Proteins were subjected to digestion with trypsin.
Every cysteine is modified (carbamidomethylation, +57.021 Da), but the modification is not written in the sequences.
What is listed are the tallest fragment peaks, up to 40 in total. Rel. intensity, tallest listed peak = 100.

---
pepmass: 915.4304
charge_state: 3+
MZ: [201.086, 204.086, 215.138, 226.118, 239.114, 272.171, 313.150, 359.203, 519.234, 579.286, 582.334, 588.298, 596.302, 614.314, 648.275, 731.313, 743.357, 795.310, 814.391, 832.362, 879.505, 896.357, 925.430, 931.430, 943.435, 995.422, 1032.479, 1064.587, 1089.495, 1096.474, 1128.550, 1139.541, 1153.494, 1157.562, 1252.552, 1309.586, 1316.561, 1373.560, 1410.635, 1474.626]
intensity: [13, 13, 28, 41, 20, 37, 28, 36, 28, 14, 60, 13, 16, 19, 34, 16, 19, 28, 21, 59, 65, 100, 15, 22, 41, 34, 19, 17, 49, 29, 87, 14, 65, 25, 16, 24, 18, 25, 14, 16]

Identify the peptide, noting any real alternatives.
- ITPQSSITEAELTGYGTVTM[Oxidation]ECSPR (0.99)

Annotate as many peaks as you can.
272.171  y2 +PR
359.203  y3 +S
519.234  y4 +C
648.275  y5 +E
795.310  y6 +M[Oxidation]
896.357  y7 +T
995.422  y8 +V
1096.474  y9 +T
1153.494  y10 +G
1316.561  y11 +Y
1474.626  y13 +TG
215.138  b2 +IT
614.314  b6
1157.562  b11
731.313  y6-CH4SO
832.362  y7-CH4SO
931.430  y8-CH4SO
1032.479  y9-CH4SO
1089.495  y10-CH4SO
1252.552  y11-CH4SO
1309.586  y12-CH4SO
1410.635  y13-CH4SO
596.302  b6-H2O
201.086  internal EA
226.118  internal PQ
313.150  internal PQS